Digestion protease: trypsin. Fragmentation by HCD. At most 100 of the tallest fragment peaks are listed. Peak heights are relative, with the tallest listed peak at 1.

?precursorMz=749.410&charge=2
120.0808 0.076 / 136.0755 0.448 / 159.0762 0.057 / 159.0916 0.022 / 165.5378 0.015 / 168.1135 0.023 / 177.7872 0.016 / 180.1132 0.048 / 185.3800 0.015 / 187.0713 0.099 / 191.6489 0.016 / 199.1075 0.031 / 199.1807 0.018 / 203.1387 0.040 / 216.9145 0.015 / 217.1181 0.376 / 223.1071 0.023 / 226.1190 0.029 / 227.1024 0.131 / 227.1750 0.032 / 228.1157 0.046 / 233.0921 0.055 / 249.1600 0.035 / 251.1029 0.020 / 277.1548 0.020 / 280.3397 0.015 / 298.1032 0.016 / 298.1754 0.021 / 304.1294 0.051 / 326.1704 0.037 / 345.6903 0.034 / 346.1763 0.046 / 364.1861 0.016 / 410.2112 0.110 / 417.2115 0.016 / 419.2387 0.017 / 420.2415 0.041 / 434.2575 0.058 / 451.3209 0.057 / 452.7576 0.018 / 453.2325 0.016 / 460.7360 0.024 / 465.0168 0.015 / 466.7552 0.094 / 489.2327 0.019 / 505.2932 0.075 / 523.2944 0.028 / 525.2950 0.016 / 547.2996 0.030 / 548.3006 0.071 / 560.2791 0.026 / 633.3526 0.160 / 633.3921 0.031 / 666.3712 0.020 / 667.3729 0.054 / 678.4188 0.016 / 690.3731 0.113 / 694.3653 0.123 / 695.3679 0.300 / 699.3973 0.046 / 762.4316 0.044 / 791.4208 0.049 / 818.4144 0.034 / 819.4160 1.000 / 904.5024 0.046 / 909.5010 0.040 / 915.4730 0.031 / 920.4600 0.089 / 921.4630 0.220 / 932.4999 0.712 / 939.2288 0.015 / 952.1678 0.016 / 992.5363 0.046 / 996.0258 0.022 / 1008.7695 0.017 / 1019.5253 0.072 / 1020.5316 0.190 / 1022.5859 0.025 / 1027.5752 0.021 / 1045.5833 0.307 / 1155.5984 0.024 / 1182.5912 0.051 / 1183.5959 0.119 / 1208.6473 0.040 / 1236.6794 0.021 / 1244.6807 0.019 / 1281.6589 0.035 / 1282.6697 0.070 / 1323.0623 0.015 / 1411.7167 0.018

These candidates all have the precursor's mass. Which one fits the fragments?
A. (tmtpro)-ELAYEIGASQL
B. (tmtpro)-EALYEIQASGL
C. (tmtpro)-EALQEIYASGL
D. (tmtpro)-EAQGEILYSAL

Option D. Count the b and y ions that match: 1 for A, 2 for B, 2 for C and 10 for D.

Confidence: 0.99
Identified fragments:
immonium Y	136.0755
internal SA	159.0762
internal GE	187.0713
internal IL-28	199.1807
y2	203.1387
internal YS-28	223.1071
internal IL	227.1750
internal YS-18	233.0921
internal LY-28	249.1600
internal YS	251.1029
internal LY	277.1548
internal LYS-18	346.1763
internal LYS	364.1861
b1	434.2575
y4	453.2325
b2	505.2932
b3	633.3526
b4	690.3731
a5	791.4208
b5	819.4160
a6	904.5024
b6-17	915.4730
b6	932.4999
b7-18	1027.5752
b7	1045.5833
b8	1208.6473